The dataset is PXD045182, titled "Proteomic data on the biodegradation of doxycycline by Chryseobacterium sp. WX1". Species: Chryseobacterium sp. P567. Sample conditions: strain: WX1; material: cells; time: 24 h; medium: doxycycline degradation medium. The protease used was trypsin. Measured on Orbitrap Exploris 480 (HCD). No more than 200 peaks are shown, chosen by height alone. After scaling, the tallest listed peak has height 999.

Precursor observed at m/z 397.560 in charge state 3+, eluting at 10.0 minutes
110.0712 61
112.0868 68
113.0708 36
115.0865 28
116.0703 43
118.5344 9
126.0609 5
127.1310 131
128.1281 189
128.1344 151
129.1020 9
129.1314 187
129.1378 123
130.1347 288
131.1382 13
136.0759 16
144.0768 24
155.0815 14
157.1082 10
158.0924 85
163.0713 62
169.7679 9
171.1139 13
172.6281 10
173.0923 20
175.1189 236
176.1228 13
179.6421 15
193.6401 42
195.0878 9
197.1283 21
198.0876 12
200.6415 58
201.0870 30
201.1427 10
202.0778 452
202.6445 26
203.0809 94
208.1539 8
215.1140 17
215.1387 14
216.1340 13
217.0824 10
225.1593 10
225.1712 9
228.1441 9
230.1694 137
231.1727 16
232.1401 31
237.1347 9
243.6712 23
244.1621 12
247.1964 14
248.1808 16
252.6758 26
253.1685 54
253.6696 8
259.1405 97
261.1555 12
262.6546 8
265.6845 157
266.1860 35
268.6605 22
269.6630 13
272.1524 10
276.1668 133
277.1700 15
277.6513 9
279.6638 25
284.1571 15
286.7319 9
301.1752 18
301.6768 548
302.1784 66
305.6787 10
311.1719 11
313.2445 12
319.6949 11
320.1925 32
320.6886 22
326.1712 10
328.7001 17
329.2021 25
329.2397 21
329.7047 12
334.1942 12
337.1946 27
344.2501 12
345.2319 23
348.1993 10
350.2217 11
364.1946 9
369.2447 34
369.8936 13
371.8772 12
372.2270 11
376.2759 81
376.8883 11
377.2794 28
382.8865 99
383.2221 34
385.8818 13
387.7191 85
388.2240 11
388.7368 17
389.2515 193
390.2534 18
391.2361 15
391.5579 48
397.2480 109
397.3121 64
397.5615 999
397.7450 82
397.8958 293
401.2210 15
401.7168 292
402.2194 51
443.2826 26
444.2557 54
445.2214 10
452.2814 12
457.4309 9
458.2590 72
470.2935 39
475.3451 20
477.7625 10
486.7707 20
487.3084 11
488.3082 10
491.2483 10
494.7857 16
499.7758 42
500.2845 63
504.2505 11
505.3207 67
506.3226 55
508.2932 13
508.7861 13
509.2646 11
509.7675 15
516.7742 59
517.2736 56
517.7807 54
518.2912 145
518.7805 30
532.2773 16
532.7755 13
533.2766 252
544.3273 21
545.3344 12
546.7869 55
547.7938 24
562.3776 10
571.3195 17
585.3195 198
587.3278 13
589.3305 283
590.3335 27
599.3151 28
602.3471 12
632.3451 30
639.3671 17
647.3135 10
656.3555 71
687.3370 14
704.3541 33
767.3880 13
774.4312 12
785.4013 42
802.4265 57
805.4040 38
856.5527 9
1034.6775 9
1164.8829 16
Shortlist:
1. [TMT6plex]-RTDAEITR 0.99
PTMs: a TMT 6/10/11-plex tag on the N-terminus
Monoisotopic mass: 1189.6618 Da
Explained intensity: 61%
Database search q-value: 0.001
Specificity: one end was not made by the enzyme
Peak annotations: 397.56: prec+++, 301.68: b3++, 397.90: prec+++ 13C, 401.72: b5++, 130.13: tag reporter, 589.33: y5+, 175.12: y1+, 585.32: b3-NH3+, 389.25: y3+, 128.13: tag reporter, 129.13: tag reporter, 128.13: tag reporter, 518.29: y4+, 230.17: whole tag, 276.17: y2+, 127.13: tag reporter, 129.14: tag reporter, 259.14: y2-NH3+, 158.09: y1-NH3+, 458.26: b6++, 656.36: b4-NH3+, 112.09: R-NH3 immonium, 302.18: b3++ 13C, 500.28: y4-H2O+, 802.43: b5+, 402.22: b5++ 13C, 391.56: prec-H2O+++, 499.78: b7-H2O++, 785.40: b5-NH3+, 193.64: b1++, 470.29: b2-NH3+, 805.40: y7+, 704.35: y6+, 201.09: int. AE, 337.19: b4++, 590.33: y5+ 13C, 197.13: int. IT-H2O, 173.09: int. AE-CO, 390.25: y3+ 13C, 571.32: y5-H2O+, 231.17: whole tag 13C, 277.17: y2+ 13C, 687.34: y6-NH3+, 215.14: int. IT, 131.14: tag reporter, 508.79: b7++, 176.12: y1+ 13C, 774.43: a5+, 602.35: b3+, 244.16: b2++, 372.23: y3-NH3+, 217.08: int. TD, 157.11: y1-H2O+